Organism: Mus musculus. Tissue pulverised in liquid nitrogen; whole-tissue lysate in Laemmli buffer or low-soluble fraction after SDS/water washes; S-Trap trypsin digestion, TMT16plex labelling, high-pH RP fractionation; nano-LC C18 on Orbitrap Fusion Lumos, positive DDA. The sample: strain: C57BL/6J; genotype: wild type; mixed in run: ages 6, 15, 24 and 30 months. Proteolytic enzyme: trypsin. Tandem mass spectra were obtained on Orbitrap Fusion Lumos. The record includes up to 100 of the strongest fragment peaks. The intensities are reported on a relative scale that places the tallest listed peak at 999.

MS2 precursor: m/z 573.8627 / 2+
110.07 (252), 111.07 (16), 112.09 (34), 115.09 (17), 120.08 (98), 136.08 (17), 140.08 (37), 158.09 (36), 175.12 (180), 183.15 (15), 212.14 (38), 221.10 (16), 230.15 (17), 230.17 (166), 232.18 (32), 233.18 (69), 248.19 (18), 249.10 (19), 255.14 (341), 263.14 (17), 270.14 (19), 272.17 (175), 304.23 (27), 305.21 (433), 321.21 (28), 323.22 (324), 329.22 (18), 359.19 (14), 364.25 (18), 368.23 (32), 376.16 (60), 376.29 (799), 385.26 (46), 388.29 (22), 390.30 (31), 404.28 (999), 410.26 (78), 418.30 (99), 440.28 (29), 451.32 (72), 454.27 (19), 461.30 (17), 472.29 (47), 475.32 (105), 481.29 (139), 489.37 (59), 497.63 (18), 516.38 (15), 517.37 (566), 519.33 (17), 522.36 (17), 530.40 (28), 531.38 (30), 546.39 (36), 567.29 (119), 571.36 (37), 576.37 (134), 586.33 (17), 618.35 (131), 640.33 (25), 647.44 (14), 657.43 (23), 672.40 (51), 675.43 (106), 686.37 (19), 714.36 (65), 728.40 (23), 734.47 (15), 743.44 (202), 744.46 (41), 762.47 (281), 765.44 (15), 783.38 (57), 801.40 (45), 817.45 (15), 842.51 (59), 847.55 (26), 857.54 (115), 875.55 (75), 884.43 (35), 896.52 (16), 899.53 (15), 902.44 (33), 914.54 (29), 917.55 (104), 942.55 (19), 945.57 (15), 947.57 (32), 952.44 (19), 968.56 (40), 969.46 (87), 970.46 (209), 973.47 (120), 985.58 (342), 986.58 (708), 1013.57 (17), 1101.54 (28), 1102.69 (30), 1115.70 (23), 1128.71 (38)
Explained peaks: 175.12 (y1 +R) | 272.17 (y2 +P) | 385.26 (y3 +L) | 472.29 (y4 +S) | 571.36 (y5 +V) | 672.40 (y6 +T) | 743.44 (y7 +A) | 404.28 (b1 +(+304.21)-V) | 475.32 (b2 +A) | 576.37 (b3 +T) | 675.43 (b4 +V) | 762.47 (b5 +S) | 875.55 (b6 +L) | 158.09 (y1-NH3) | 255.14 (y2-NH3) | 368.23 (y3-NH3) | 657.43 (b4-H2O) | 744.46 (b5-H2O) | 857.54 (b6-H2O) | 376.29 (a1) | 647.44 (a4) | 734.47 (a5) | 847.55 (a6) | 359.19 (ATVS internal) | 112.09 (imm R-NH3) | 305.21 (cleaved tag)
Candidate: (+304.21)-VATVSLPR [99%]
PTMs: a TMTpro tag on the N-terminus
Theoretical neutral mass: 1145.7093 Da
Matched intensity: 46%
Cleavages seen: 7 of 7